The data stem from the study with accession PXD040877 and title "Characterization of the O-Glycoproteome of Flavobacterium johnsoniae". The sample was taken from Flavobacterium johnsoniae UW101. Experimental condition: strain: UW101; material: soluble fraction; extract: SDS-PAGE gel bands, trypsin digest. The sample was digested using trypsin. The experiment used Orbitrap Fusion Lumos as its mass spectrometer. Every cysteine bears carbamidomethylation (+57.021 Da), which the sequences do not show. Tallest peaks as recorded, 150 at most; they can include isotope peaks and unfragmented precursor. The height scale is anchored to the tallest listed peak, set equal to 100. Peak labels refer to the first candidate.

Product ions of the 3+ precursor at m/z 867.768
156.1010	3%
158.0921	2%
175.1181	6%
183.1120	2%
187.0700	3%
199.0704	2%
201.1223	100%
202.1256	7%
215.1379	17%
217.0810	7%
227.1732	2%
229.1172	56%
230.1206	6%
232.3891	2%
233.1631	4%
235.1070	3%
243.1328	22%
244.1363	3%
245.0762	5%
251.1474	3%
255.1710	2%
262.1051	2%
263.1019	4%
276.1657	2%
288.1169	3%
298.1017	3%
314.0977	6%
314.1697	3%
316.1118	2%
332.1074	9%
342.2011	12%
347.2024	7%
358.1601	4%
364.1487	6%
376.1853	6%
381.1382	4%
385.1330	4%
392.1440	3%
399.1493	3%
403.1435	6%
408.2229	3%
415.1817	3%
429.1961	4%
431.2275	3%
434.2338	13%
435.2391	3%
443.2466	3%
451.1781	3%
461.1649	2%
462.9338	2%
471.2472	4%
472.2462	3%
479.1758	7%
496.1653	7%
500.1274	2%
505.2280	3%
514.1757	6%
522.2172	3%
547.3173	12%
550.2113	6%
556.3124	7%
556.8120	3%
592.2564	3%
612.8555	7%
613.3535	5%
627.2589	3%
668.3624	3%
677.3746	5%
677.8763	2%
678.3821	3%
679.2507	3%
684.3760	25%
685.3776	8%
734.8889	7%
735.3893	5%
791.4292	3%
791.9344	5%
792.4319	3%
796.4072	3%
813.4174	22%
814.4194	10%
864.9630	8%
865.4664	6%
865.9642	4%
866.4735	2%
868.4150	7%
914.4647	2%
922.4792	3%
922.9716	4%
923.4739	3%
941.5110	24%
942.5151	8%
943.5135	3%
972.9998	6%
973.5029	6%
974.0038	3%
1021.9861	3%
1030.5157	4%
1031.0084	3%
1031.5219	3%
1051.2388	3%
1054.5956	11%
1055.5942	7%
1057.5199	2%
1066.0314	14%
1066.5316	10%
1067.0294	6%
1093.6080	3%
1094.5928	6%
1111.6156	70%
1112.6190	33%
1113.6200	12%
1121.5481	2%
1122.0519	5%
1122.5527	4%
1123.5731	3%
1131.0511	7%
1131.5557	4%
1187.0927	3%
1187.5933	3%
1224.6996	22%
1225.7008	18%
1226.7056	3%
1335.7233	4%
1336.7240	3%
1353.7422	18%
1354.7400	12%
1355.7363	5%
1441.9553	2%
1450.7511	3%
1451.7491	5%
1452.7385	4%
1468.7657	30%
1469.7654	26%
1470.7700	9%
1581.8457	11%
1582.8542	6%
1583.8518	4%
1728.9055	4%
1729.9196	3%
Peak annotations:
ion	m/z
y1 +R	175.1181
y2 +T	276.1657
y3 +A	347.2024
y4 +S	434.2338
y5 +L	547.3173
y6 +H	684.3760
y7 +E	813.4174
y8 +K	941.5110
y9 +L	1054.5956
y10 +G	1111.6156
y10++	556.3124
y11 +I	1224.6996
y11++	612.8555
y12 +E	1353.7422
y12++	677.3746
y13 +D	1468.7657
y13++	734.8889
y14 +I	1581.8457
y14++	791.4292
y15 +F	1728.9055
y15++	864.9630
y16++ +D	922.4792
y17++ +T	972.9998
y18++ +D	1030.5157
y19++ +A	1066.0314
y21++ +LE	1187.0927
b2 +DI	229.1172
b3 +L	342.2011
b4 +E	471.2472
y1-NH3	158.0921
y10-H2O	1093.6080
y10-NH3	1094.5928
y12-H2O	1335.7233
y13-H2O	1450.7511
y13-NH3	1451.7491
y19-NH3++	1057.5199
y20-H2O++	1121.5481
a2	201.1223
a4	443.2466
internal-AD	187.0700
internal-DT-H2O	199.0704
internal-LE-CO	215.1379
internal-DT	217.0810
internal-IL	227.1732
internal-DF-CO	235.1070
internal-LE	243.1328
internal-DE	245.0762
internal-HL	251.1474
internal-DF	263.1019
internal-ADT	288.1169
internal-EAD-H2O	298.1017
internal-DTD-H2O	314.0977
internal-LEA	314.1697
internal-EAD	316.1118
internal-DTD	332.1074
internal-IDE	358.1601
internal-TDF	364.1487
internal-DFI	376.1853
internal-ADTD	403.1435
internal-DEIG	415.1817
internal-LEAD	429.1961
internal-DTDF	479.1758
internal-FIDE	505.2280
a2 13C	202.1256
b2 13C	230.1206
internal-LE 13C	244.1363
y4 13C	435.2391
y10++ 13C	556.8120
y11++ 13C	613.3535
y12++ 13C	677.8763
y12++ 13C2	678.3821
y6 13C	685.3776
y13++ 13C	735.3893
y14++ 13C	791.9344
y14++ 13C2	792.4319
y7 13C	814.4194
y15++ 13C	865.4664
y15++ 13C2	865.9642
y15++ 13C3	866.4735
y8 13C	942.5151
y8 13C2	943.5135
y17++ 13C	973.5029
y17++ 13C2	974.0038
y18++ 13C	1031.0084
y9 13C	1055.5942
y19++ 13C	1066.5316
y19++ 13C2	1067.0294
y10 13C	1112.6190
y10 13C2	1113.6200
y20-H2O++ 13C	1122.0519
y20-H2O++ 13C2	1122.5527
y21++ 13C	1187.5933
y11 13C	1225.7008
y11 13C2	1226.7056
y12-H2O 13C	1336.7240
y12 13C	1354.7400
y12 13C2	1355.7363
y13 13C	1469.7654
y13 13C2	1470.7700
y14 13C	1582.8542
y14 13C2	1583.8518
y15 13C	1729.9196
Putative peptide: DILEADTDFIDEIGLKEHLSATR
Match confidence: almost certain, 99%
Other candidates: nothing close
Modifications: none
Molecular formula: C113H181N29O41
Share of listed intensity explained: 88%
Cleavages seen: 21 of 22
From protein: Fe-S metabolism associated SufE (Fjoh_1176, A5FKR7)
Organism: Flavobacterium johnsoniae